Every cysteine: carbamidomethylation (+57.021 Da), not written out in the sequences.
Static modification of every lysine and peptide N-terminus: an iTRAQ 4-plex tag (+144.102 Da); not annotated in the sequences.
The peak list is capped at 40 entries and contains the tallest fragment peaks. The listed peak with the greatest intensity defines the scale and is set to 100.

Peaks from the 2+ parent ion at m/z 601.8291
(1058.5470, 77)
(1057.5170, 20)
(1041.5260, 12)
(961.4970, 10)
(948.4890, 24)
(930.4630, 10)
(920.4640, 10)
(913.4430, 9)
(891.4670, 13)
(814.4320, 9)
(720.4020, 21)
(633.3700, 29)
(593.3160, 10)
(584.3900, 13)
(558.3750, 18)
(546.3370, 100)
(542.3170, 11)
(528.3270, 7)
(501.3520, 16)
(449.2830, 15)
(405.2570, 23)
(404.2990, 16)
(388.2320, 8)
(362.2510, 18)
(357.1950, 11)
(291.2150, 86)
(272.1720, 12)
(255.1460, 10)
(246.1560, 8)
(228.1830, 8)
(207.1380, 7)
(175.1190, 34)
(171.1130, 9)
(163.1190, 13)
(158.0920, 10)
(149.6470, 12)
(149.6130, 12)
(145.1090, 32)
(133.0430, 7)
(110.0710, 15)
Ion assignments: 110.0710 is immonium H | 145.1090 is cleaved tag | 291.2150 is y1 | 388.2320 is y2-NH3 | 405.2570 is y2 | 542.3170 is y3 | 593.3160 is p-NH3++ | 814.4320 is y6 | 961.4970 is y7
Peptide candidates: {"PFGNTHNK": "99%"}
Mods: only the fixed ones; Molecular formula: C48[13C]6H83N15[15N]2O14; Calculated mass: 1201.6447 Da; Bond coverage: 5 of 7; Source protein: Creatine kinase M-type (Ckm, P07310); Position in protein: 2-9; Species: Mus musculus; Precursor neutral mass: 1201.644 Da

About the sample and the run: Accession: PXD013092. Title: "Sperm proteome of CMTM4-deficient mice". Sampled organism(s): Mus musculus. Sample details: material: sperm; itraq mix: Cmtm4 knockout and wild type. Digestion enzyme: trypsin. The measurements were made on Q Exactive.